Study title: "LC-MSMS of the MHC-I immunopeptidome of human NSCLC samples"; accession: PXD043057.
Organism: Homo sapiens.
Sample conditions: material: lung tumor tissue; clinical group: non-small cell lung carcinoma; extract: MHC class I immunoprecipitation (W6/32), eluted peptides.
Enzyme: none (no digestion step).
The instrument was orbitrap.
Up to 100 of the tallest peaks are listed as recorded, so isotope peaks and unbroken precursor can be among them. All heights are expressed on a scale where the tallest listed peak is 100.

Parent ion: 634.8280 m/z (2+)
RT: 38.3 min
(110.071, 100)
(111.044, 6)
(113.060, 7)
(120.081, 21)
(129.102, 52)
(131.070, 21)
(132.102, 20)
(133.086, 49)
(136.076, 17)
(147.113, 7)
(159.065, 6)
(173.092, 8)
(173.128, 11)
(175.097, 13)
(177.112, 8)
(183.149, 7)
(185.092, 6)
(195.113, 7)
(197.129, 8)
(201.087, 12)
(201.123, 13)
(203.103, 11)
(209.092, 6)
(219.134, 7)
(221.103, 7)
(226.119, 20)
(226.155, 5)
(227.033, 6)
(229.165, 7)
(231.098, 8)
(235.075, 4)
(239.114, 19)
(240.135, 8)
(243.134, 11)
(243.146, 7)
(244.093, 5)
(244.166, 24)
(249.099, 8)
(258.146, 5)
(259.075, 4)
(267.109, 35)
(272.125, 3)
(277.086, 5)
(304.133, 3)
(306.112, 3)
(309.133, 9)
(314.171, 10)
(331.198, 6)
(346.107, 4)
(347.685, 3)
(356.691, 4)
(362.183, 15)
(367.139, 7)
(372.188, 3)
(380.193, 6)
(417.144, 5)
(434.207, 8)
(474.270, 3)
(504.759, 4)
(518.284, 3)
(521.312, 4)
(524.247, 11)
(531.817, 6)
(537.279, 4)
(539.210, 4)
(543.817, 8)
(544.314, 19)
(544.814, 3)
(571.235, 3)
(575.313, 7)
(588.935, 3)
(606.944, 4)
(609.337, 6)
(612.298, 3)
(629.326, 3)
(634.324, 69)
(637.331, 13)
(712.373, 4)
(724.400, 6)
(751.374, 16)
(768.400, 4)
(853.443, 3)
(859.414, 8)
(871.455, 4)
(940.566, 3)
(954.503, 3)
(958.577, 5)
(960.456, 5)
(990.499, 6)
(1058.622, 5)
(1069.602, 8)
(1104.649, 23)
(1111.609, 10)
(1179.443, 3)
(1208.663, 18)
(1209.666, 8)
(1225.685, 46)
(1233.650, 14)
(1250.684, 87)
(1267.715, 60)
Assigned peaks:
m/z 132.10: y1
m/z 518.28: y4
m/z 267.11: b2
m/z 380.19: b3
m/z 524.25: b5
m/z 637.33: b6
m/z 751.37: b7
m/z 504.76: b9(2+)
m/z 243.13: y2-H2O
m/z 871.46: y8-H2O
m/z 249.10: b2-H2O
m/z 362.18: b3-H2O
m/z 990.50: b9-H2O
m/z 239.11: a2
m/z 609.34: a6
m/z 240.14: int. LSG-H2O
m/z 258.15: int. LSG
m/z 372.19: int. NKE
m/z 110.07: Imm-H
Possible identities:
1. HELSGLNKEEL (secure)
Elemental formula: C54H89N15O20
Precursor error: +0.5 ppm
Bond coverage: 7 of 10
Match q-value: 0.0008
Taxon: Homo sapiens
Neutral mass: 1267.641 Da
Residues whose order the peaks leave open: H1-E2, S4-G5, K8-E9